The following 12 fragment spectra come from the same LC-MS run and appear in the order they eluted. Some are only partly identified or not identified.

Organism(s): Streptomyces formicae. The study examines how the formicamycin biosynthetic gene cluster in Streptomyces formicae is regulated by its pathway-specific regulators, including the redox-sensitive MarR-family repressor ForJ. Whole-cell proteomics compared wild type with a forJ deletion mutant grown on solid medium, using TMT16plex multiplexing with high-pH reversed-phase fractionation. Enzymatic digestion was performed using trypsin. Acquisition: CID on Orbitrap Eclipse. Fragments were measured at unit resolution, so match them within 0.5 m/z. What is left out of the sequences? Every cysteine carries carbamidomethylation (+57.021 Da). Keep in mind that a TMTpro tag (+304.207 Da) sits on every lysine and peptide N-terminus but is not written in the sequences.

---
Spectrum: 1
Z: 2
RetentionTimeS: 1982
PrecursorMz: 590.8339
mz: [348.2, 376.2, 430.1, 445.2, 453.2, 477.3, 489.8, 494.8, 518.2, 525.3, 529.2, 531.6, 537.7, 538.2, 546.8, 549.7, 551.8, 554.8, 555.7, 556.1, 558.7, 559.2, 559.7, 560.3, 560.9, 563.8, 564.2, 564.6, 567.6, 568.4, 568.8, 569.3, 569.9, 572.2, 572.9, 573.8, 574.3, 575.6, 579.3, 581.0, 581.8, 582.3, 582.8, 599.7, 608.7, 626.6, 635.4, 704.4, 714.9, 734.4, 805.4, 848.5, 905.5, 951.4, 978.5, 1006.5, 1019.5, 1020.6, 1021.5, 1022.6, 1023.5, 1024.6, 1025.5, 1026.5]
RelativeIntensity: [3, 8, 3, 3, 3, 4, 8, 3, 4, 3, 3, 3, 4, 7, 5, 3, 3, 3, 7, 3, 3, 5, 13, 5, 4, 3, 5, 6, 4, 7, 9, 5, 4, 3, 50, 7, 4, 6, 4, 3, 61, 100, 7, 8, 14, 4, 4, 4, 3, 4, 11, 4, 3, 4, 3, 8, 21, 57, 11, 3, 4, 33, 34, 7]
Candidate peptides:
* ATASVNGTR, probability 85%
Mass error: +0.0 ppm | From protein: Dehydrogenases with different specificities (Related to short-chain alcohol dehydrogenases) (KY5_0485c, A0A291Q1V3) | Measured neutral mass: 1179.653 Da
Ions assigned: 704.4 y7, 805.4 y8, 376.2 b1, 477.3 b2, 635.4 b4, 734.4 b5, 848.5 b6, 905.5 b7, 1006.5 b8, 348.2 a1, 582.3 p-H2O^2

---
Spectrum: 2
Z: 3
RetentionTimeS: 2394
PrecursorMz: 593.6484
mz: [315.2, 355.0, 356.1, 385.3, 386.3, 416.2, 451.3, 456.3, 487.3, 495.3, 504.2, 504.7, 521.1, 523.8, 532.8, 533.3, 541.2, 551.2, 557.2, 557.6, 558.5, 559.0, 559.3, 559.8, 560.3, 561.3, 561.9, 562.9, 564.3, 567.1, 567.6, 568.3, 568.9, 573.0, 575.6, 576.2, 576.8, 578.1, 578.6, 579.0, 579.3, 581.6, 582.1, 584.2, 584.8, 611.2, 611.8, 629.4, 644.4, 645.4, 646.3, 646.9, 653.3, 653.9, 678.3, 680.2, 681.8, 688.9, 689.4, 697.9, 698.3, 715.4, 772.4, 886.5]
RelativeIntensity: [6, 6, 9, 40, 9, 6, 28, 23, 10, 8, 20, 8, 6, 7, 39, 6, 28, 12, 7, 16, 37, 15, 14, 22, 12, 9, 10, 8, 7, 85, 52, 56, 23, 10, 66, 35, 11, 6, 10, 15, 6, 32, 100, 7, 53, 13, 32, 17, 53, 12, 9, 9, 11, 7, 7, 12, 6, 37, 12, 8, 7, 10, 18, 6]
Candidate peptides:
* STANTNNGASTAPLR, probability 90%
Mass error: -0.5 ppm | From protein: DNA-directed RNA polymerase subunit beta (rpoB, A0A291QE99) | Measured neutral mass: 1777.923 Da
Ions assigned: 385.3 y3, 456.3 y4, 644.4 y6, 715.4 y7, 772.4 y8, 886.5 y9, 551.2 y11^2, 564.3 b3, 678.3 b4, 504.2 b7^2, 532.8 b8^2, 611.8 b10^2, 697.9 b12^2, 495.3 b7-H2O^2, 523.8 b8-H2O^2, 653.3 b11-H2O^2, 688.9 b12-H2O^2, 386.3 y3 13C, 645.4 y6 13C

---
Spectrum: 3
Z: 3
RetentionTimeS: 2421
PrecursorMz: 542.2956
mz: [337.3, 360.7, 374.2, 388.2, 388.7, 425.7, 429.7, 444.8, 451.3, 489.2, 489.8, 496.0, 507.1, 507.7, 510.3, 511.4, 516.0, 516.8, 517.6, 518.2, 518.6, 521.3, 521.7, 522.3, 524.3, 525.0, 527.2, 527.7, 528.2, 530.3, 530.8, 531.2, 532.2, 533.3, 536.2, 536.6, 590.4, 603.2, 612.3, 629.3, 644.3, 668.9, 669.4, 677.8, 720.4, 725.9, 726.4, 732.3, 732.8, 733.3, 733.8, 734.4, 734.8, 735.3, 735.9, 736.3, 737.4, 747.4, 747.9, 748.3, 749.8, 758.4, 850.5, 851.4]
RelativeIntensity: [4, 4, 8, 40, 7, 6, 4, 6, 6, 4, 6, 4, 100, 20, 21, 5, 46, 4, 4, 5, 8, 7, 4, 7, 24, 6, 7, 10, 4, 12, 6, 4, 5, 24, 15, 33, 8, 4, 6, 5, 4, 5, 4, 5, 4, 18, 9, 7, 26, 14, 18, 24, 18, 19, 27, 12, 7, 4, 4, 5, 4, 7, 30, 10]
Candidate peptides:
* RQGEPYTSINR, probability 99%
Mass error: -0.2 ppm | From protein: Maltodextrin glucosidase (KY5_1495c, A0A291Q4T6) | Measured neutral mass: 1623.865 Da
Ions assigned: 489.2 y4, 590.4 y5, 850.5 y7, 388.2 b4^2, 725.9 b10^2, 536.6 p-H2O^3, 851.4 y7 13C

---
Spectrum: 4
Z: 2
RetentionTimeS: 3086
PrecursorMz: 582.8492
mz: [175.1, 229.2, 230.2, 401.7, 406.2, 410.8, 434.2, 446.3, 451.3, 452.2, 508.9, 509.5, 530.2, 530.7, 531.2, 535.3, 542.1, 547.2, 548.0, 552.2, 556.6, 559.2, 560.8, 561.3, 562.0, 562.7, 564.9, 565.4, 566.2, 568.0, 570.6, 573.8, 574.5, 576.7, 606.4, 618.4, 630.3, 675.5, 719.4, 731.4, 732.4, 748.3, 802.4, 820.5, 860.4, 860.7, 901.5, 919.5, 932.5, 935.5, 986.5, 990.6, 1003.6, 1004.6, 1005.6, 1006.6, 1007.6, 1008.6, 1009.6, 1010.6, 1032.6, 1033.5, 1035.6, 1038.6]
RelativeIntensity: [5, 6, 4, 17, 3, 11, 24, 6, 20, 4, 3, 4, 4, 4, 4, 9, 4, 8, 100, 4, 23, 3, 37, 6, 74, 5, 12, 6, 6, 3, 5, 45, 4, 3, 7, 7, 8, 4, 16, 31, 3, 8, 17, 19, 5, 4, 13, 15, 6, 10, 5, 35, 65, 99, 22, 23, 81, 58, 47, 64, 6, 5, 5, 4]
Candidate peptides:
* ETALTVAR, probability 99%
Mass error: +0.3 ppm | From protein: Aminopeptidase Y (Arg, Lys, Leu preference) (KY5_4733c, A0A291QDH2) | Measured neutral mass: 1163.684 Da
Ions assigned: 175.1 y1, 446.3 y4, 630.3 y6, 731.4 y7, 434.2 b1, 535.3 b2, 606.4 b3, 719.4 b4, 820.5 b5, 919.5 b6, 990.6 b7, 229.2 y2-NH3, 802.4 b5-H2O, 901.5 b6-H2O, 406.2 a1, 573.8 p-H2O^2, 732.4 y7 13C

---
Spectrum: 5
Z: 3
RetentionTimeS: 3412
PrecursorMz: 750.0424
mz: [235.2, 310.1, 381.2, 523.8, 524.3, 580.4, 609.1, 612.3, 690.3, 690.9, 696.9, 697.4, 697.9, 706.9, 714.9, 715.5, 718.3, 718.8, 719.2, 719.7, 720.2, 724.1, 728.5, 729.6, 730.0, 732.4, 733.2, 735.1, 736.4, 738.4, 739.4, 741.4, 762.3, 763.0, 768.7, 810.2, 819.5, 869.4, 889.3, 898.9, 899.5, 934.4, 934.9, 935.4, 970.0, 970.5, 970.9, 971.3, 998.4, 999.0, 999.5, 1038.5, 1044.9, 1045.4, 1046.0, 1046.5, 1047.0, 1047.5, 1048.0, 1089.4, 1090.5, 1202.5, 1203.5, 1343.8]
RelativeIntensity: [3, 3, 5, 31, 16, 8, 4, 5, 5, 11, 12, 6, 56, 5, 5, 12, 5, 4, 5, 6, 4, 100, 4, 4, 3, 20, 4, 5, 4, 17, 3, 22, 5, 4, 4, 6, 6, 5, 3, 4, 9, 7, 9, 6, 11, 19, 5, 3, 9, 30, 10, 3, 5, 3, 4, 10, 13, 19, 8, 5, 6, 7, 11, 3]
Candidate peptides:
* ARVEGNDIGYGSICAAGPH, probability 99%
Mass error: +1.2 ppm | From protein: Xaa-Pro aminopeptidase (KY5_3975, A0A291QC02) | Measured neutral mass: 2247.105 Da
Ions assigned: 310.1 y3, 381.2 y4, 612.3 y6, 869.4 y9, 1089.4 y11, 1202.5 y12, 1046.5 b7, 523.8 b7^2, 580.4 b8^2, 609.1 b9^2, 690.3 b10^2, 718.8 b11^2, 762.3 b12^2, 898.9 b14^2, 934.9 b15^2, 970.5 b16^2, 999.0 b17^2, 1047.5 b18^2, 235.2 y2-H2O, 732.4 a4

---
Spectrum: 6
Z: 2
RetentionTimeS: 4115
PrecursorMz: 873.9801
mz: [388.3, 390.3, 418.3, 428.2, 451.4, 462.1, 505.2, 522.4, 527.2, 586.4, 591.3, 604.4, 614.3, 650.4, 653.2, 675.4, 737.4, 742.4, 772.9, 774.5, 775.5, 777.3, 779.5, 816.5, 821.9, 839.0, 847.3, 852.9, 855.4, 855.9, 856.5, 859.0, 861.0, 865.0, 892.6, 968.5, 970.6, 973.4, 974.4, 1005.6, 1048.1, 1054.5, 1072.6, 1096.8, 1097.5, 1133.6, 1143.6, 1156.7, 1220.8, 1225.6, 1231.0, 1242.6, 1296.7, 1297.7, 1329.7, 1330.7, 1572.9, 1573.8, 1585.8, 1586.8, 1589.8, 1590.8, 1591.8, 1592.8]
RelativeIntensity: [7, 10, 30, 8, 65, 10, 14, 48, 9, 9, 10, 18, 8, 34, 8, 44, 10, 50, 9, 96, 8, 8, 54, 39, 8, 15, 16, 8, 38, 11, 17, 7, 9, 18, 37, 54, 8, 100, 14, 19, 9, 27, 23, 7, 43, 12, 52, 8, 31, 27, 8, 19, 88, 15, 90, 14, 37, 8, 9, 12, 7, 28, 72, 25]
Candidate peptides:
* ISVAVPVGEETADR, probability 99%
Mass error: -1.6 ppm | From protein: methylmalonate-semialdehyde dehydrogenase (CoA acylating) (KY5_7614, A0A291QM61) | Measured neutral mass: 1745.946 Da
Ions assigned: 462.1 y4, 591.3 y5, 777.3 y7, 973.4 y9, 1072.6 y10, 1143.6 y11, 1242.6 y12, 1329.7 y13, 418.3 b1, 505.2 b2, 604.4 b3, 675.4 b4, 774.5 b5, 970.6 b7, 1156.7 b9, 1572.9 b13, 1054.5 y10-H2O, 1225.6 y12-NH3, 586.4 b3-H2O, 390.3 a1, 865.0 p-H2O^2, 775.5 b5 13C, 974.4 y9 13C, 1330.7 y13 13C, 1573.8 b13 13C

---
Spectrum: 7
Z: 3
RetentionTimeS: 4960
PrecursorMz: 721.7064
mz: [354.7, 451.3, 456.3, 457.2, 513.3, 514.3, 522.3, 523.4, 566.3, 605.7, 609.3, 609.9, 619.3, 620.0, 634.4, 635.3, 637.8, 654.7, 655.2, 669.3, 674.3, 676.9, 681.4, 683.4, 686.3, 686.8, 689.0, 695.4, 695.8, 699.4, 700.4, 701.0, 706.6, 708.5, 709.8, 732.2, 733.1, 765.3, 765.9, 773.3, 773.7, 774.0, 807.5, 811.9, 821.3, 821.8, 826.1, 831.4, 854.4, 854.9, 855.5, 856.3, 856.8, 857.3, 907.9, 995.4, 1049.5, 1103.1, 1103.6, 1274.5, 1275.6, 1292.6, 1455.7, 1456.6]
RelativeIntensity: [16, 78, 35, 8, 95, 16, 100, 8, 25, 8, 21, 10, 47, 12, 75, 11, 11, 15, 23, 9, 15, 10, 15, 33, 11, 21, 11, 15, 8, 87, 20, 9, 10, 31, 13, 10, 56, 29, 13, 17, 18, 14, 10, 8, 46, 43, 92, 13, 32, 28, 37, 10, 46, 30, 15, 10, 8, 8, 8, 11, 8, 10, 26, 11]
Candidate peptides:
* DITPGTCCVGVWGPLAR, probability 90%
Mass error: +1.7 ppm | From protein: Dimethylglycine oxidase (KY5_1140, A0A291Q3R3) | Measured neutral mass: 2162.097 Da
Ions assigned: 456.3 y4, 513.3 y5, 699.4 y6, 855.5 y8, 1274.5 y11, 637.8 y11^2, 765.3 y14^2, 634.4 b3, 1049.5 b7, 654.7 b9^2, 683.4 b10^2, 733.1 b11^2, 826.1 b12^2, 854.4 b13^2, 681.4 y6-H2O, 457.2 y4 13C, 514.3 y5 13C, 635.3 b3 13C, 700.4 y6 13C, 856.3 y8 13C, 1275.6 y11 13C

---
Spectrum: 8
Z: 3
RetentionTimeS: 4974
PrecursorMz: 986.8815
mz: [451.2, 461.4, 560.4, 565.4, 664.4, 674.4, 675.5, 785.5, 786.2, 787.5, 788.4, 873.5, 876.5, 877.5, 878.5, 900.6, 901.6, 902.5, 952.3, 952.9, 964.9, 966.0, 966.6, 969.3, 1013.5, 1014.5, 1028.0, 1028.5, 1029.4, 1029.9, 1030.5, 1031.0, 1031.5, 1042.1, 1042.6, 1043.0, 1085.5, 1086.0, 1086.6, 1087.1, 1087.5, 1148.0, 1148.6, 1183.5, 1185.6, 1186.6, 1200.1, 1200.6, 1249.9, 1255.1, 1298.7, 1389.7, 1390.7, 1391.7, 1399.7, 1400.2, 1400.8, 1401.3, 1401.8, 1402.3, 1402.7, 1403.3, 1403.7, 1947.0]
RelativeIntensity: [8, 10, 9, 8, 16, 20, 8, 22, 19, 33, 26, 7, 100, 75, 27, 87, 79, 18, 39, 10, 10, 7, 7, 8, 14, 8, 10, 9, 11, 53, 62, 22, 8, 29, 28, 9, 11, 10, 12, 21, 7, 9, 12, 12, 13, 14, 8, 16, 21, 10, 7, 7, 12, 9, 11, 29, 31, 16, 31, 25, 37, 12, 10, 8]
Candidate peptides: not identified
Measured neutral mass: 2957.623 Da

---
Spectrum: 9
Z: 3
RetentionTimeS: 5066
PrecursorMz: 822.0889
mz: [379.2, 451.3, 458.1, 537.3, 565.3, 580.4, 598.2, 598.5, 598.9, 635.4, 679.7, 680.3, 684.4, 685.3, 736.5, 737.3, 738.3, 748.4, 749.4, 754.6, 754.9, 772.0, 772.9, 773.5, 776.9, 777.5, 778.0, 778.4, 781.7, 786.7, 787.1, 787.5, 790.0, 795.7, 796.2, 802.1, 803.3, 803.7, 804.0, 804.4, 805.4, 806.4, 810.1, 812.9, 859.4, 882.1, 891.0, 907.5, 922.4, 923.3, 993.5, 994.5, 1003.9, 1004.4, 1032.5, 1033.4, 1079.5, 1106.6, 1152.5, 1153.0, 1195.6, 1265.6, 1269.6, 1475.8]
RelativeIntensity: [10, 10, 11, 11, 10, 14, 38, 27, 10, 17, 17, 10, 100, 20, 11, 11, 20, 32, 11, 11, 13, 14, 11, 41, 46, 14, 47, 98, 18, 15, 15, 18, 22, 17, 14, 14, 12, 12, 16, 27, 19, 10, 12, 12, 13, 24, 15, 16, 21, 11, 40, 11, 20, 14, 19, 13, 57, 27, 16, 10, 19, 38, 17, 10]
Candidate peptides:
* AWADGLNYYLATHPEVRPS, probability 99%
Mass error: -2.4 ppm | From protein: Penicillin amidase family protein (KY5_0496c, A0A291Q1Z8) | Measured neutral mass: 2463.245 Da
Ions assigned: 684.4 y6, 922.4 y8, 993.5 y9, 1106.6 y10, 1269.6 y11, 635.4 y11^2, 773.5 y13^2, 859.4 y15^2, 748.4 b4, 1032.5 b7, 1195.6 b8, 680.3 b9^2, 736.5 b10^2, 772.0 b11^2, 891.0 b13^2, 1003.9 b15^2, 804.4 y7-NH3, 907.5 y16-H2O^2, 882.1 b13-H2O^2, 685.3 y6 13C, 749.4 b4 13C, 923.3 y8 13C, 994.5 y9 13C, 1033.4 b7 13C

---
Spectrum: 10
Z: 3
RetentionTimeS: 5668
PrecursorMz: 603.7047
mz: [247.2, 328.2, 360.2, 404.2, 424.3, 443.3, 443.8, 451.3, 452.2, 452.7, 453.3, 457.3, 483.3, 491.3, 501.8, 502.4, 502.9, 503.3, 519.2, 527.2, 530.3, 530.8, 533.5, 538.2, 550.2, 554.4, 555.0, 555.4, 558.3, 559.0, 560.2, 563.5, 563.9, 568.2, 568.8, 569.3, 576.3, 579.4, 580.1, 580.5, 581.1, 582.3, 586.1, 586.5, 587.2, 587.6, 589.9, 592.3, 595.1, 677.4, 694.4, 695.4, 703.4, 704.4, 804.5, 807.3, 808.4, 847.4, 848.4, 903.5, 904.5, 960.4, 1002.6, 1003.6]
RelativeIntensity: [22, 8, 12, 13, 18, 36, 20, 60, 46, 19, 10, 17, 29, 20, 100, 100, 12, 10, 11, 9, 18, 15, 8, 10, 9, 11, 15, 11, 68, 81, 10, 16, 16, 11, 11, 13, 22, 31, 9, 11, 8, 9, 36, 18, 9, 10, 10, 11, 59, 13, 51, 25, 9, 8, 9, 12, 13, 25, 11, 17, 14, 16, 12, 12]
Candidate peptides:
* N(deam)GLLTVVLDQK, probability 90%
Mass error: +1.0 ppm | From protein: 3-isopropylmalate dehydratase small subunit (leuD, A0A291QGB7) | Measured neutral mass: 1808.092 Da
Ions assigned: 451.3 y1, 579.4 y2, 694.4 y3, 807.3 y4, 703.4 b4, 804.5 b5, 903.5 b6, 1002.6 b7, 501.8 b7^2, 558.3 b8^2, 677.4 y3-NH3, 443.3 b6-H2O^2

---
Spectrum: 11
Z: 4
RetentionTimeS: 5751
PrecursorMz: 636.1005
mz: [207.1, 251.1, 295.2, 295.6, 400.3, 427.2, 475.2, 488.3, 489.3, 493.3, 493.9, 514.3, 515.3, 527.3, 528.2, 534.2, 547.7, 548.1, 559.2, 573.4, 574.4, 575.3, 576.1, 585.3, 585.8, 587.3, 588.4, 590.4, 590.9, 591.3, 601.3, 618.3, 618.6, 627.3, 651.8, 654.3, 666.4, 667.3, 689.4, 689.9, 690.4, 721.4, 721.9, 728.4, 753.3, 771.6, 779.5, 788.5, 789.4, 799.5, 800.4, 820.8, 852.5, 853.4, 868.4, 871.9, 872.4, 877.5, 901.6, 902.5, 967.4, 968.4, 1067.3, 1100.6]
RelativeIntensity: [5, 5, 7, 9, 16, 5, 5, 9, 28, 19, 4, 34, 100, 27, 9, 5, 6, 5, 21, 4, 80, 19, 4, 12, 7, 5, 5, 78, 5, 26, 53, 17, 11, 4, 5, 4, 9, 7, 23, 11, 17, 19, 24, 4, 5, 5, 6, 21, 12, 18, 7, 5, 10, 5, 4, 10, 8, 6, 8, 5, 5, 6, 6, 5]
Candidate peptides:
* VAVPGAWDPSAADVIVVPGGGFR, probability 90%
Mass error: +0.7 ppm | From protein: ThiJ/PfpI family protein (KY5_7926c, A0A291QN69) | Measured neutral mass: 2540.373 Da
Ions assigned: 493.3 y5, 590.4 y6, 295.6 y6^2, 689.4 y7, 788.5 y8, 901.6 y9, 721.4 y15^2, 871.9 y17^2, 574.4 b3, 728.4 b5, 799.5 b6, 400.3 b6^2, 1100.6 b8, 877.5 b15^2, 575.3 b3 13C, 789.4 y8 13C, 800.4 b6 13C, 902.5 y9 13C

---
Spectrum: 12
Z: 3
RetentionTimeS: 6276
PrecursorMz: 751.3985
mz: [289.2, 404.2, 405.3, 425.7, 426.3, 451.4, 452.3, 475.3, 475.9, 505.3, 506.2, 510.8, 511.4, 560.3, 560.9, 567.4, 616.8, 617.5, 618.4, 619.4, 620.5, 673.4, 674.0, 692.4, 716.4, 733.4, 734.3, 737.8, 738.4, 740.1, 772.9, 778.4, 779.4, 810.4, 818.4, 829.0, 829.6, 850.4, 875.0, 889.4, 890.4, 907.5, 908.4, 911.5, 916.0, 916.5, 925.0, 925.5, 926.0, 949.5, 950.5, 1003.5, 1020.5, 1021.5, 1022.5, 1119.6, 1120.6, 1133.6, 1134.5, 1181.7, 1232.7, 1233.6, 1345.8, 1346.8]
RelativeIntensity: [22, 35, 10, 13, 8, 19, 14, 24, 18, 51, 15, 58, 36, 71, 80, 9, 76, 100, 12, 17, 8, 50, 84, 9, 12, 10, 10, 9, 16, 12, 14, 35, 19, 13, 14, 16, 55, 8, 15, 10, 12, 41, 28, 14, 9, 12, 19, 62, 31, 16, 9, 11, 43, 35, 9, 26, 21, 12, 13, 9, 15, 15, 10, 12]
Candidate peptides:
* GYGPNGVAVLIECLTDNR, probability 90%
Mass error: +6.4 ppm | Measured neutral mass: 2251.174 Da
Ions assigned: 289.2 y2, 404.2 y3, 505.3 y4, 778.4 y6, 907.5 y7, 1133.6 y9, 567.4 y9^2, 850.4 b6, 949.5 b7, 1119.6 b9, 560.3 b9^2, 1345.8 b11, 673.4 b11^2, 737.8 b12^2, 875.0 b14^2, 925.5 b15^2, 889.4 y7-H2O, 890.4 y7-NH3, 916.0 b15-H2O^2, 510.8 y8^2 or b8^2, 616.8 y10^2 or b10^2, 1003.5 y8-NH3 or b8-NH3, 1020.5 y8 or b8, 1232.7 y10 or b10, 405.3 y3 13C, 506.2 y4 13C, 779.4 y6 13C, 908.4 y7 13C, 950.5 b7 13C, 1120.6 b9 13C